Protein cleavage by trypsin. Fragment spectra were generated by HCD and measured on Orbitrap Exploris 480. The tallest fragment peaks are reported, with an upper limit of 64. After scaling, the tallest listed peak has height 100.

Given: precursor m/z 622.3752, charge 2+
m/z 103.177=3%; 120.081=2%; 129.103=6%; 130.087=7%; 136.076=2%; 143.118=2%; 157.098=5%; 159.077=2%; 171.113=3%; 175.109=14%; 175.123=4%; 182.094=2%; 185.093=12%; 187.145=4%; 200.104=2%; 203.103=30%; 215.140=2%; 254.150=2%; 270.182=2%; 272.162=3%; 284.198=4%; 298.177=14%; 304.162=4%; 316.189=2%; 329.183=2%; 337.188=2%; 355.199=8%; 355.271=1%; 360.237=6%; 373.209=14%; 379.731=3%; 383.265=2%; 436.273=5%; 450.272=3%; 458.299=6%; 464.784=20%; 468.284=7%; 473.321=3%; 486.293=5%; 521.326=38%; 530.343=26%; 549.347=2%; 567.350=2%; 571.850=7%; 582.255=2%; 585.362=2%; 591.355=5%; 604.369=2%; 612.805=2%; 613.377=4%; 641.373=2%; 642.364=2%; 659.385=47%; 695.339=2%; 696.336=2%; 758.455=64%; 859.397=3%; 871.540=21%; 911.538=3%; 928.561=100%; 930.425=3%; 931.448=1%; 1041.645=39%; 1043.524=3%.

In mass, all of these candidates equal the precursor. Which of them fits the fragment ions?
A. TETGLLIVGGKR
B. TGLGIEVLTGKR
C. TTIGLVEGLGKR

Answer: C, TTIGLVEGLGKR. Compare the matched b and y ions: 2 for A, 5 for B and 18 for C.

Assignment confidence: 99%
Peaks accounted for: 143.118: IG-CO internal | 171.113: IG internal | 175.109: a2+ | 185.093: b2-H2O+ | 187.145: TI-CO internal | 203.103: b2+ | 215.140: TI internal | 254.150: TIG-H2O internal | 270.182: GLV internal | 272.162: TIG internal | 284.198: IGL internal | 298.177: b3-H2O+ | 316.189: b3+ | 355.199: b4-H2O+ | 360.237: y3+ | 373.209: b4+ | 379.731: y7++ | 383.265: IGLV internal | 436.273: y8++ | 458.299: a5+ | 464.784: y9++ | 468.284: b5-H2O+ | 473.321: y4+ | 486.293: b5+ | 521.326: y10++ | 530.343: y5+ | 567.350: b6-H2O+ | 571.850: y11++ | 585.362: b6+ | 641.373: y6-H2O+ | 642.364: y6-NH3+ | 659.385: y6+ | 758.455: y7+ | 871.540: y8+ | 911.538: y9-NH3+ | 928.561: y9+ | 1041.645: y10+